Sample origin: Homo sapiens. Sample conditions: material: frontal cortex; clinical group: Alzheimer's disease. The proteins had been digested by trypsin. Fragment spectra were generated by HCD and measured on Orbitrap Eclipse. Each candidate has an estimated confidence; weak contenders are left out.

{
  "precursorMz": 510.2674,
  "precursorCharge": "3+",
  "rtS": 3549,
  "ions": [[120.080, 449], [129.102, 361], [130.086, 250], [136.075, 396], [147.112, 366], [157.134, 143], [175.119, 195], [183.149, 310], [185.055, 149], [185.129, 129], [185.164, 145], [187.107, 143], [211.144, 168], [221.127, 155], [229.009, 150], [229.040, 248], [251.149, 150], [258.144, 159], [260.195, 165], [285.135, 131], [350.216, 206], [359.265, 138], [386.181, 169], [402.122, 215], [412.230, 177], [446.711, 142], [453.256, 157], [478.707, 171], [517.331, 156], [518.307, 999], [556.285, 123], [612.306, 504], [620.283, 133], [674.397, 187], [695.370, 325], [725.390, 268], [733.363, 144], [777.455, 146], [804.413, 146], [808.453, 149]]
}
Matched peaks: 120.080 = imm(F), 129.102 = y1-18, 130.086 = y1-17, 147.112 = y1, 221.127 = a2, 258.144 = y2-17, 386.181 = b3, 412.230 = y3, 612.306 = y5, 620.283 = b5, 725.390 = y6, 733.363 = b6, 804.413 = b7
Best match: TFHFSLALAEHQK
Confidence: 99%
Modified residues: none | Precursor mass error: -2.0 ppm | Intensity explained: 36% | Bonds covered: 7 of 12 | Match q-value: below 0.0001 | Protein match: Zinc finger and SCAN domain-containing protein 18 (ZSCAN18, Q8TBC5) | Protein positions: 449-461 | Taxon: Homo sapiens | Residues whose order the peaks leave open: T1-H3, F4-S5, A9-E10, H11-Q12
Probably co-isolated: VIHLSNLPHSGYSDSAVLK, 4+, precursor 510.02. Ions: 260.195 = y2, 350.216 = b3, 359.265 = y3, 517.331 = y5, 777.455 = b7